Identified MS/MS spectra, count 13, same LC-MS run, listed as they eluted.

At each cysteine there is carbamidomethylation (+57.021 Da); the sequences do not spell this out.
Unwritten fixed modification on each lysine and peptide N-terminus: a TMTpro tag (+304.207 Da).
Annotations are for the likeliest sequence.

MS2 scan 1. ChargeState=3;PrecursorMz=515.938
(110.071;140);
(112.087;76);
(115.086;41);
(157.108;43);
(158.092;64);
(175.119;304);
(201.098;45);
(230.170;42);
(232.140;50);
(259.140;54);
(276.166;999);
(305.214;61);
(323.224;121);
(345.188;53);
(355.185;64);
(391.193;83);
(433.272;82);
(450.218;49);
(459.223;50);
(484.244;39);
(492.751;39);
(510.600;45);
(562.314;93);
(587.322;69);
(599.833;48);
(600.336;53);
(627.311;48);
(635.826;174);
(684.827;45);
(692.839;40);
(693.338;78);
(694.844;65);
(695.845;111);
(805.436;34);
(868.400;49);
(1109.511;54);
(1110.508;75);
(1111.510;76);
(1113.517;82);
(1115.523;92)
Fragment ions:
175.119 → y1
276.166 → y2
391.193 → y3
492.751 → y9 2+
433.272 → b1
562.314 → b2
805.436 → b5
635.826 → b9 2+
157.108 → y1-H2O
158.092 → y1-NH3
259.140 → y2-NH3
868.400 → y8-NH3
627.311 → b9-NH3 2+
110.071 → immonium H
112.087 → immonium R-NH3
305.214 → whole tag
Candidate peptides:
1. QEVGSHGRDTR (confidence 99%)

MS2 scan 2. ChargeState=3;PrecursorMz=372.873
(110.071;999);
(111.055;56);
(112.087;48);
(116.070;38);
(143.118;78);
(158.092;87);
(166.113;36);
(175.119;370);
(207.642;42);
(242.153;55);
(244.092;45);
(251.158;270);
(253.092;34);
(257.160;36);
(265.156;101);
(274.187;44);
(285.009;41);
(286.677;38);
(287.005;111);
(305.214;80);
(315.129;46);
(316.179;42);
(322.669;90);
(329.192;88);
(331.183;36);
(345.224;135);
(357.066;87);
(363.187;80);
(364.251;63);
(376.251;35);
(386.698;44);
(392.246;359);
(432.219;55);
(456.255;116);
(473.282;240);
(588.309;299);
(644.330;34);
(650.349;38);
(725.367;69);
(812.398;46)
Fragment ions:
175.119 → y1
274.187 → y2
345.224 → y3
473.282 → y4
588.309 → y5
725.367 → y6
363.187 → y6 2+
392.246 → b1
265.156 → b2 2+
644.330 → b3
322.669 → b3 2+
386.698 → b4 2+
158.092 → y1-NH3
257.160 → y2-NH3
456.255 → y4-NH3
364.251 → a1
244.092 → DQ internal
253.092 → HD internal
315.129 → DQA internal
110.071 → immonium H
112.087 → immonium R-NH3
305.214 → whole tag
Candidate peptides:
1. SHDQAVR (confidence 99%)

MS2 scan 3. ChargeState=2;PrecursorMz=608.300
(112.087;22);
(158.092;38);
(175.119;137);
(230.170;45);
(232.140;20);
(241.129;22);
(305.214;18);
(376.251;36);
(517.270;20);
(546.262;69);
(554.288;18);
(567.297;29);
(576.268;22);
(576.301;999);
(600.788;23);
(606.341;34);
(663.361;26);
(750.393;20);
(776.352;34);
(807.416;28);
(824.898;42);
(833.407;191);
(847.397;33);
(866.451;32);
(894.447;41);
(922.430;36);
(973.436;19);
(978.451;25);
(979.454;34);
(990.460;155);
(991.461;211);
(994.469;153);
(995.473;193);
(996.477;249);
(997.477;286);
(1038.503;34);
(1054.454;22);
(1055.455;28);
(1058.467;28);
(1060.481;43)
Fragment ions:
175.119 → y1
376.251 → b1
606.341 → b3
663.361 → b4
750.393 → b5
807.416 → b6
894.447 → b7
158.092 → y1-NH3
546.262 → y6-CH4SO
776.352 → y8-CH4SO
866.451 → a7
576.301 → prec-CH4SO 2+
112.087 → immonium R-NH3
305.214 → whole tag
Candidate peptides:
1. ATEGSGSM[Oxidation]R (confidence 90%)

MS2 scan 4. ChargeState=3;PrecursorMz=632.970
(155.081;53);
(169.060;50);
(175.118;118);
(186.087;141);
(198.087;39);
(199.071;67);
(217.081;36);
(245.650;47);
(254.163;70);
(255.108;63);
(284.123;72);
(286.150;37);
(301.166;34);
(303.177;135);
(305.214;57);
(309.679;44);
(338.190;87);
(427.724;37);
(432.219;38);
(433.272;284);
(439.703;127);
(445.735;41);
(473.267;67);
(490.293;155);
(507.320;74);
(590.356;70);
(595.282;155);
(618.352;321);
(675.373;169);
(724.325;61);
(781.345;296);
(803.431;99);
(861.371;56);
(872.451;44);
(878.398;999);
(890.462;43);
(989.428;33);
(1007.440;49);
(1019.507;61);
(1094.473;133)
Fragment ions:
175.118 → y1
303.177 → y2
432.219 → y3
595.282 → y4
724.325 → y5
781.345 → y6
878.398 → y7
439.703 → y7 2+
1007.440 → y8
1094.473 → y9
433.272 → b1
490.293 → b2
618.352 → b3
675.373 → b4
803.431 → b5
890.462 → b6
1019.507 → b7
286.150 → y2-NH3
861.371 → y7-NH3
989.428 → y8-H2O
473.267 → b2-NH3
872.451 → b6-H2O
590.356 → a3
155.081 → PG internal
186.087 → GQ internal
199.071 → SE-H2O internal
217.081 → SE internal
284.123 → EPG internal
305.214 → whole tag
Candidate peptides:
1. QGQGQSEPGEYEQR (confidence 99%)

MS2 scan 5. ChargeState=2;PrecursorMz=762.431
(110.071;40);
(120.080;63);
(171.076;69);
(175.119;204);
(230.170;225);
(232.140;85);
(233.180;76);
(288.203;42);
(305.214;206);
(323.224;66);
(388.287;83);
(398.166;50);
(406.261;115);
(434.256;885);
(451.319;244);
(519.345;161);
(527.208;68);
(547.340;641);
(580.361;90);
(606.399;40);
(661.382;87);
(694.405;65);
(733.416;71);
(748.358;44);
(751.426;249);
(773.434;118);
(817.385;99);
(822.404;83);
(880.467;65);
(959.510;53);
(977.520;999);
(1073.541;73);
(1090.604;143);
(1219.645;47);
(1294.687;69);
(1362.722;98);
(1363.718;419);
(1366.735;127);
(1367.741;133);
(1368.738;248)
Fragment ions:
451.319 → y1
580.361 → y2
694.405 → y3
751.426 → y4
880.467 → y5
977.520 → y6
1090.604 → y7
434.256 → b1
547.340 → b2
773.434 → b4
1073.541 → b7
733.416 → y4-H2O
959.510 → y6-H2O
406.261 → a1
519.345 → a2
398.166 → PEGN internal
527.208 → PEGNE internal
305.214 → whole tag
Candidate peptides:
1. EIPEGNEK (confidence 99%)

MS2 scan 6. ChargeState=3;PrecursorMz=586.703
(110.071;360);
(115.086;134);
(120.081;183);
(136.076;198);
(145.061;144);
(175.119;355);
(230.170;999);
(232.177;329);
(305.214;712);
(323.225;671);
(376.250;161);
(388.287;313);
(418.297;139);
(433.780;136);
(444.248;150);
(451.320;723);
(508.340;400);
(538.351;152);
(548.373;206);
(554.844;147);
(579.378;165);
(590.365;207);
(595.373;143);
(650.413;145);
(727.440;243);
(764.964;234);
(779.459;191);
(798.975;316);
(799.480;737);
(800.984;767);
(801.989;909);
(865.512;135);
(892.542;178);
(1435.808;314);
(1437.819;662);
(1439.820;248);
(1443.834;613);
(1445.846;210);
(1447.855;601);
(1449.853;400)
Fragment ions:
451.320 → y1
508.340 → y2
579.378 → y3
650.413 → y4
779.459 → y5
892.542 → y6
433.780 → b2 2+
554.844 → b4 2+
590.365 → b5 2+
305.214 → whole tag
Candidate peptides:
1. KELEAAGK (confidence 99%)

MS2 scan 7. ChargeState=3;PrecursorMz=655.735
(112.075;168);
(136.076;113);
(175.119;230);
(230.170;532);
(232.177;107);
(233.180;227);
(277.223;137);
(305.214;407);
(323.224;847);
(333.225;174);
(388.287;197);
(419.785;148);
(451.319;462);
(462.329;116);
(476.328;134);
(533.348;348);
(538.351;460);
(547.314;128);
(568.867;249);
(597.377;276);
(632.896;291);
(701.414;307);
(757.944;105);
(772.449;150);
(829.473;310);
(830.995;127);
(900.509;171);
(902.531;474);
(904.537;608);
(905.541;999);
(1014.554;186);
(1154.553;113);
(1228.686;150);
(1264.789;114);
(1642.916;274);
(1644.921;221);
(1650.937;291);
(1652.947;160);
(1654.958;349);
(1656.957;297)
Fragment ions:
451.319 → y1
538.351 → y2
701.414 → y3
772.449 → y4
829.473 → y5
900.509 → y6
1014.554 → y7
1228.686 → y9
419.785 → b2 2+
476.328 → b3 2+
533.348 → b4 2+
568.867 → b5 2+
597.377 → b6 2+
1264.789 → b7
632.896 → b7 2+
757.944 → b9 2+
136.076 → immonium Y
305.214 → whole tag
Candidate peptides:
1. KTLNAGAYSK (confidence 99%)

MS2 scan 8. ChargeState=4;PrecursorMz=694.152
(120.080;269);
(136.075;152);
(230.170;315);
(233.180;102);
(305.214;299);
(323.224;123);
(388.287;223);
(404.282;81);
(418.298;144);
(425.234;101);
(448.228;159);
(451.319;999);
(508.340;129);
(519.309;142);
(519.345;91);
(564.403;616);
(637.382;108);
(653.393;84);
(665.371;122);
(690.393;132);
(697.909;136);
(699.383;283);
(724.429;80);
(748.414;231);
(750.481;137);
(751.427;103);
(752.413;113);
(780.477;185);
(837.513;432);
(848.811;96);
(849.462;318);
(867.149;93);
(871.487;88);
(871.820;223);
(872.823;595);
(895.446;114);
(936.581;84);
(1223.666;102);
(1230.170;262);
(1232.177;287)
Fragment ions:
451.319 → y1
564.403 → y2
780.477 → y4
690.393 → y9 2+
404.282 → b1
519.309 → b2
697.909 → b7 2+
665.371 → b12 3+
305.214 → whole tag
Candidate peptides:
1. VDQLKSDQSRLDSELK (confidence 90%)

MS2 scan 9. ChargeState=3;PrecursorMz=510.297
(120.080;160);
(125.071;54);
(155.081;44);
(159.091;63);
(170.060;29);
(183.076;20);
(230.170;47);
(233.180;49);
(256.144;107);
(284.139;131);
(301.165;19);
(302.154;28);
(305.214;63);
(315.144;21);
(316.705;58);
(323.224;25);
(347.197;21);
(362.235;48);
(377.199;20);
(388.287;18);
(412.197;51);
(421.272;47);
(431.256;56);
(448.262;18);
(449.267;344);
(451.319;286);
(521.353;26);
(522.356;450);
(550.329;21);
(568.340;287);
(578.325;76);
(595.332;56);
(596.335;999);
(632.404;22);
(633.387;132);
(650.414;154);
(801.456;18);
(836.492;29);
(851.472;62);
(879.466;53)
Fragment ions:
451.319 → y1
522.356 → y2
650.414 → y3
836.492 → y4
362.235 → b1
449.267 → b2
596.335 → b3
879.466 → b5
632.404 → y3-H2O
633.387 → y3-NH3
431.256 → b2-H2O
578.325 → b3-H2O
421.272 → a2
568.340 → a3
851.472 → a5
256.144 → PW-CO internal
284.139 → PW internal
315.144 → WQ internal
412.197 → PWQ internal
120.080 → immonium F
159.091 → immonium W
305.214 → whole tag
Candidate peptides:
1. GSFPWQAK (confidence 99%)

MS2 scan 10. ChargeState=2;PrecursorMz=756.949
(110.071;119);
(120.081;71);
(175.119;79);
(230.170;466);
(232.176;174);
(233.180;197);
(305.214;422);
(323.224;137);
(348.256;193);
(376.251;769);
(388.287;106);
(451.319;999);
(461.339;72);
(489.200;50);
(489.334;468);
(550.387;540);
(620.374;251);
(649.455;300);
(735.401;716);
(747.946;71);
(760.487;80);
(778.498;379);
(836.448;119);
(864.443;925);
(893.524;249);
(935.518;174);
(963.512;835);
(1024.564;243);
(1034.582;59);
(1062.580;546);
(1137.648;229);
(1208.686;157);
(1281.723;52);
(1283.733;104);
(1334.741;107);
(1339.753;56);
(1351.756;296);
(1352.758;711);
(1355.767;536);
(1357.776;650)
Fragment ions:
451.319 → y1
550.387 → y2
649.455 → y3
778.498 → y4
893.524 → y5
1024.564 → y6
1137.648 → y7
376.251 → b1
489.334 → b2
620.374 → b3
735.401 → b4
864.443 → b5
963.512 → b6
1062.580 → b7
760.487 → y4-H2O
348.256 → a1
461.339 → a2
836.448 → a5
935.518 → a6
1034.582 → a7
747.946 → prec-H2O 2+
489.200 → LMDE internal
305.214 → whole tag
Candidate peptides:
1. ALMDEVVK (confidence 99%)

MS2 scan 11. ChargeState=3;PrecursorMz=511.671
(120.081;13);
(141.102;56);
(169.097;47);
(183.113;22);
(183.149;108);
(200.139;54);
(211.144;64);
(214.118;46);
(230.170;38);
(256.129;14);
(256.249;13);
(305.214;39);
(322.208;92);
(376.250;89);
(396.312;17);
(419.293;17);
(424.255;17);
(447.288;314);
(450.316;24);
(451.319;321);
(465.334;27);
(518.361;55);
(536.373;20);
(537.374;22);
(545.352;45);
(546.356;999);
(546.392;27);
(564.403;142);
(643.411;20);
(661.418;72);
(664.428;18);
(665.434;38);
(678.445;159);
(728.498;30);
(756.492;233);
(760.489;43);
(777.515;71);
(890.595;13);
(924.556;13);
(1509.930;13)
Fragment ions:
451.319 → y1
564.403 → y2
678.445 → y3
777.515 → y4
890.595 → y5
376.250 → b1
447.288 → b2
546.356 → b3
643.411 → b4
756.492 → b5
546.392 → y2-H2O
661.418 → y3-NH3
760.489 → y4-NH3
419.293 → a2
518.361 → a3
728.498 → a5
183.149 → PI-CO internal
211.144 → PI internal
214.118 → VN internal
424.255 → PIVN internal
305.214 → whole tag
Candidate peptides:
1. AAVPIVNLK (confidence 99%)

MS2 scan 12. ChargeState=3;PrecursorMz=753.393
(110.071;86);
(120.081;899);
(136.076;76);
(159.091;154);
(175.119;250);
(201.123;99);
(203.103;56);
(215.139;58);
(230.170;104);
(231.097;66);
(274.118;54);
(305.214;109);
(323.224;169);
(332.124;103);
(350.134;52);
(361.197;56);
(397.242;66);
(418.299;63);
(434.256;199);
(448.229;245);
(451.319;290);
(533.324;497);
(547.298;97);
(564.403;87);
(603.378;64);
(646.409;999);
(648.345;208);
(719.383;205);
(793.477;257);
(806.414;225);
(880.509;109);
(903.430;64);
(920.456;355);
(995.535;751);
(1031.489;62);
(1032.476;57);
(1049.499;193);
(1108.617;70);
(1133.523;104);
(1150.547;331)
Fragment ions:
175.119 → y1
361.197 → y2
448.229 → y3
547.298 → y4
648.345 → y5
719.383 → y6
806.414 → y7
920.456 → y8
1049.499 → y9
1150.547 → y10
434.256 → b1
533.324 → b2
646.409 → b3
793.477 → b4
880.509 → b5
995.535 → b6
1108.617 → b7
903.430 → y8-NH3
1031.489 → y9-H2O
1032.476 → y9-NH3
1133.523 → y10-NH3
201.123 → TV internal
203.103 → TE-CO internal
215.139 → IT internal
231.097 → TE internal
274.118 → SW internal
332.124 → FSD-H2O internal
350.134 → FSD internal
120.081 → immonium F
159.091 → immonium W
305.214 → whole tag
Candidate peptides:
1. EVIFSDITENSATVSWR (confidence 99%)

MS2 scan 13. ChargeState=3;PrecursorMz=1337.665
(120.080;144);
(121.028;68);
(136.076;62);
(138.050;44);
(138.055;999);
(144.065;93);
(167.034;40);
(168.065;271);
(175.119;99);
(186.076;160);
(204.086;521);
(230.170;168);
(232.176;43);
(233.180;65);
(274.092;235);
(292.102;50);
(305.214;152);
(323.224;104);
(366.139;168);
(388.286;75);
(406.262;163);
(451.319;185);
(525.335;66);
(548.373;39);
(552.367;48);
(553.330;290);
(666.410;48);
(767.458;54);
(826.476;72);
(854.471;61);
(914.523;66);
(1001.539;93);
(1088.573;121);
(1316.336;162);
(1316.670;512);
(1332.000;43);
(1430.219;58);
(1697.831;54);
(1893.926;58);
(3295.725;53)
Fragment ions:
451.319 → y1
552.367 → y2
666.410 → y3
767.458 → y4
914.523 → y5
406.262 → b1
553.330 → b2
854.471 → b5
1001.539 → b6
1088.573 → b7
525.335 → a2
826.476 → a5
1316.336 → prec-CH4SO 3+
1332.000 → prec-NH3 3+
120.080 → immonium F
305.214 → whole tag
1316.670 → prec-CH4SO 3+ isotope
Candidate peptides:
1. TFPGFFSPM[Oxidation]LGEFVSETESRGSESGIFTNTK (confidence 90%)

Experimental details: Sampled organism(s): Homo sapiens. Peptides were produced with trypsin as the protease. Precursors were fragmented using HCD; instrument: Orbitrap Exploris 480.